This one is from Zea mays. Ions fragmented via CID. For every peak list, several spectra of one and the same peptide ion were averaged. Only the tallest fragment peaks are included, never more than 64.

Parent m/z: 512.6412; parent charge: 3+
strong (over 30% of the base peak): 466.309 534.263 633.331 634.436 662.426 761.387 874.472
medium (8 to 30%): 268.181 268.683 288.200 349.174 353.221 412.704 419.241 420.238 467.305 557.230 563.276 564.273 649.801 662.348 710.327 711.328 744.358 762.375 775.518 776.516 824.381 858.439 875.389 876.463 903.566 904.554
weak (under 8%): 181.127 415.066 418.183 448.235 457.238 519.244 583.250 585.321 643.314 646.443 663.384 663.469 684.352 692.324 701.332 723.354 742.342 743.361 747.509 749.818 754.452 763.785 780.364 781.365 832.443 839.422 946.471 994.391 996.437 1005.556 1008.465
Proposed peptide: VRPIPVLQVDMLR
How sure: high, 99%
Modifications: none | Chemical formula: C69H122N20O17S | Bonds covered: 8 of 12
Assigned peaks: 288.200 y2 | 353.221 b3 | 419.241 y3 | 420.238 y3 M+1 | 466.309 b4 | 534.263 y4 | 633.331 y5 | 634.436 a6 | 662.426 b6 | 744.358 y6-NH3 | 747.509 a7 | 761.387 y6 | 775.518 b7 | 874.472 y7 | 903.566 b8 | 904.554 b8 M+1